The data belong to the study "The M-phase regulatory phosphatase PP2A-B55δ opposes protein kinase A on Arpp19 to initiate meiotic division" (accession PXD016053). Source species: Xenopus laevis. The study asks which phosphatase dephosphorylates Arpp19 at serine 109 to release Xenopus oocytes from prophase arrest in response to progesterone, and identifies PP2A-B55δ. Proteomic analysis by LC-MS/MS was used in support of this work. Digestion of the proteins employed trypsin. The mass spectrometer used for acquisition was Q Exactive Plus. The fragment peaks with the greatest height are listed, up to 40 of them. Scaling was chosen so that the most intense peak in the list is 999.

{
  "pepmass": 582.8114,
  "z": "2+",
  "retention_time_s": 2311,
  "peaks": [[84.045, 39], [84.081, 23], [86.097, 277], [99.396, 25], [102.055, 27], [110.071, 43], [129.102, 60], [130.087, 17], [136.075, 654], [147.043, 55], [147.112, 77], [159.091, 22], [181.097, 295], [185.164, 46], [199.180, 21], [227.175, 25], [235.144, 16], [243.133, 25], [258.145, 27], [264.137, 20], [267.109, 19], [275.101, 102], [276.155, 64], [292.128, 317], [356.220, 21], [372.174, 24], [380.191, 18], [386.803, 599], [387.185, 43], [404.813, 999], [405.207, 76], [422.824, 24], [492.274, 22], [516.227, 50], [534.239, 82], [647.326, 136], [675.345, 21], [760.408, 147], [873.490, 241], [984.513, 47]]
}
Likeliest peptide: YQLLIEEEK
Certainty: high, 99%
Modified residues: none
Monoisotopic mass: 1163.6074 Da
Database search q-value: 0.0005
Observed mass: 1163.608 Da
Residues whose order the peaks leave open: Y1-Q2
Fragment assignments: 147.112 = y1, 276.155 = y2, 534.239 = y4, 647.326 = y5, 760.408 = y6, 873.490 = y7, 292.128 = b2, 405.207 = b3, 129.102 = y1-H2O, 130.087 = y1-NH3, 258.145 = y2-H2O, 387.185 = y3-H2O, 516.227 = y4-H2O, 984.513 = y8-NH3, 492.274 = y8-H2O++, 275.101 = b2-NH3, 264.137 = a2, 199.180 = int(LL-CO), 227.175 = int(LL), 243.133 = int(IE), 356.220 = int(LIE), 372.174 = int(IEE), 84.045 = imm E-H2O, 84.081 = imm K-NH3, 86.097 = imm L/I, 102.055 = imm E, 136.075 = imm Y